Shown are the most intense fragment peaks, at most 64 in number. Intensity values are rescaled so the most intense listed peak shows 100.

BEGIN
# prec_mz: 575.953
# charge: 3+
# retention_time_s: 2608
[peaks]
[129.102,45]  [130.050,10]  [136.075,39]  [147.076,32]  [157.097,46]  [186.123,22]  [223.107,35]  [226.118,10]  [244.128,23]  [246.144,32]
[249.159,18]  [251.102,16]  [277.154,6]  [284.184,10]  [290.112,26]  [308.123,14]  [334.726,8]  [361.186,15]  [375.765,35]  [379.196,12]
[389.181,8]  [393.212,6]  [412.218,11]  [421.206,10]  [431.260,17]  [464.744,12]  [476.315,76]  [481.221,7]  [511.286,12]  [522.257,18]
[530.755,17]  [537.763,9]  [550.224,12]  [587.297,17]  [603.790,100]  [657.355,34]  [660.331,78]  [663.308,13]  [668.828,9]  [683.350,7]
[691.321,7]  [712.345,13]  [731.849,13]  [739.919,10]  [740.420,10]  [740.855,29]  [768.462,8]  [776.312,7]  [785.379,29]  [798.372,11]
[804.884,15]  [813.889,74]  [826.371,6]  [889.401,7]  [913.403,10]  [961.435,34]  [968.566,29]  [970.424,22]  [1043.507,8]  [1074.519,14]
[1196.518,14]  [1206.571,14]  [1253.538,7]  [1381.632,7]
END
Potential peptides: {"VGSYIYDRDPEGKVQ": 0.99}
Mods: none | Elemental formula: C76H116N20O26 | Backbone bonds with an ion: 11 of 14 | Source protein: Cysteine-rich protein 2 (CRIP2, P52943) | Protein's organism: Homo sapiens | Observed mass: 1724.837 Da | Order not shown by the fragments: R8-D9, P10-E11, G12-K13
Interpreted peaks: {"a(2)": 129.102, "y(1)-NH3": 130.050, "immonium Y": 136.075, "y(1)": 147.076, "b(2)": 157.097, "internal GK": 186.123, "internal SY-CO": 223.107, "b(3)-H2O": 226.118, "b(3)": 244.128, "y(2)": 246.144, "internal YI-CO": 249.159, "internal SY": 251.102, "internal YI": 277.154, "internal GSY-H2O": 290.112, "internal GSY": 308.123, "b(4)-H2O": 389.181, "internal PEGK": 412.218, "internal GSYI": 421.206, "y(4)": 431.260, "y(8)²⁺": 464.744, "internal PEGKV": 511.286, "y(9)²⁺": 522.257, "internal YDRD": 550.224, "y(10)²⁺": 603.790, "y(6)": 657.355, "y(11)²⁺": 660.331, "b(13)-H2O²⁺": 731.849, "b(13)²⁺": 740.855, "y(13)²⁺": 785.379, "b(7)": 798.372, "y(14)-H2O²⁺": 804.884, "y(14)²⁺": 813.889, "y(9)": 1043.507, "y(10)": 1206.571}

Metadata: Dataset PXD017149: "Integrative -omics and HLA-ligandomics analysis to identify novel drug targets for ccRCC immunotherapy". The sample is from Homo sapiens. Sample details: material: tumor tissue; clinical group: clear cell renal cell carcinoma; extract: HLA class II peptides (Tü39 and L243 immunoprecipitation). No protease digestion was performed before the peptides were measured. Precursors were fragmented using HCD; instrument: LTQ Orbitrap.